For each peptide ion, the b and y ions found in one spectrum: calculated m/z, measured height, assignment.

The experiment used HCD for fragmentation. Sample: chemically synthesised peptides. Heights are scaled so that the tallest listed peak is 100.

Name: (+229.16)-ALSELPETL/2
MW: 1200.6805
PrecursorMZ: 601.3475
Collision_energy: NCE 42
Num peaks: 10
132.102 14 y1
233.150 15 y2
301.207 15 b1
414.291 19 b2
459.245 4 y4
501.323 21 b3
630.366 100 b4
743.450 36 b5
840.503 2 b6
969.545 4 b7

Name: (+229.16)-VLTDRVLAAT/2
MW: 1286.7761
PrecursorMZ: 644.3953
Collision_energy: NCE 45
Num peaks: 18
120.066 26 y1
191.103 17 y2
262.140 1 y3
329.239 100 b1
407.753 70 b5^2+
442.323 75 b2
457.287 12 b6^2+
513.829 15 b7^2+
543.370 43 b3
549.348 14 b8^2+
584.866 5 b9^2+
630.393 57 y6
658.397 66 b4
745.420 8 y7
814.498 2 b5
846.468 8 y8
913.567 6 b6
959.552 15 y9

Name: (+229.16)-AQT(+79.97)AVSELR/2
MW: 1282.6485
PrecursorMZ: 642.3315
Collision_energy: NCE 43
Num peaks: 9
175.119 89 y1
288.203 100 y2
301.207 51 b1
302.177 2 y5^2+
417.246 3 y3
429.266 28 b2
504.278 10 y4
603.346 24 y5
674.383 19 y6

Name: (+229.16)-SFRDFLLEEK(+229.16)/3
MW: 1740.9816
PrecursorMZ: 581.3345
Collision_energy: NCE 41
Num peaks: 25
310.690 19 b3^2+
317.202 16 b1
368.203 100 b4^2+
376.276 70 y1
441.737 22 b5^2+
464.271 19 b2
498.279 24 b6^2+
505.318 78 y2
554.821 16 b7^2+
619.343 30 b8^2+
620.372 8 b3
634.361 98 y3
639.866 2 y8^2+
683.864 13 b9^2+
713.401 5 y9^2+
735.399 16 b4
747.445 71 y4
860.529 16 y5
882.467 8 b5
995.551 13 b6
1007.597 14 y6
1108.635 8 b7
1122.624 10 y7
1237.678 10 b8
1366.720 6 b9

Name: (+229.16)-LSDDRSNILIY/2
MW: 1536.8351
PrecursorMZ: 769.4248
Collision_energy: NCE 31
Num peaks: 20
182.081 2 y1
295.165 5 y2
343.254 8 b1
408.724 5 b5^2+
430.286 2 b2
452.240 2 b6^2+
509.262 10 b7^2+
545.313 30 b3
565.804 26 b8^2+
622.346 100 b9^2+
660.340 14 b4
678.888 85 b10^2+
816.441 1 b5
878.509 17 y7
993.536 29 y8
1108.563 2 y9
1130.600 5 b8
1195.595 13 y10
1243.684 13 b9
1356.768 2 b10

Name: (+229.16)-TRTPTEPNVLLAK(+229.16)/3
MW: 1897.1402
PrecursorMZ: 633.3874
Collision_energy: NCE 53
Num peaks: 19
244.163 24 b2^2+
294.687 9 b3^2+
331.218 28 b1
376.276 99 y1
393.737 13 b5^2+
447.313 100 y2
458.258 37 b6^2+
487.319 20 b2
506.785 29 b7^2+
560.397 49 y3
563.806 35 b8^2+
588.367 4 b3
613.341 2 b9^2+
673.481 13 y4
726.425 3 b11^2+
786.467 3 b5
915.510 13 b6
1126.605 10 b8
1310.788 2 y10

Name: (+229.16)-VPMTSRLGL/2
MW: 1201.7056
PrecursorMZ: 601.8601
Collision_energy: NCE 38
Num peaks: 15
132.102 2 y1
189.123 5 y2
302.207 1 y3
329.239 69 b1
426.291 1 b2
437.744 2 y8^2+
451.260 12 b6^2+
507.802 1 b7^2+
536.313 2 b8^2+
557.332 8 b3
646.388 3 y6
658.380 6 b4
745.412 3 b5
777.429 4 y7
874.482 100 y8

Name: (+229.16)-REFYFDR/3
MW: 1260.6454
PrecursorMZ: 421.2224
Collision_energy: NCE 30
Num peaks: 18
175.119 81 y1
193.639 13 b1^2+
219.111 3 y3^2+
258.161 18 b2^2+
290.146 13 y2
300.642 4 y4^2+
331.695 8 b3^2+
386.271 1 b1
413.226 17 b4^2+
437.214 65 y3
486.761 19 b5^2+
515.314 1 b2
544.274 100 b6^2+
600.278 37 y4
662.382 2 b3
747.346 16 y5
825.446 3 b4
876.389 7 y6

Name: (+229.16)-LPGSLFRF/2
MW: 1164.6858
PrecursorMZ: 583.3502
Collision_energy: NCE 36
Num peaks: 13
166.086 3 y1
322.187 3 y2
343.254 57 b1
412.227 2 y7^2+
469.256 2 y3
497.328 4 b3
500.811 9 b7^2+
582.340 1 y4
584.361 78 b4
697.445 29 b5
726.393 6 y6
823.446 100 y7
844.513 9 b6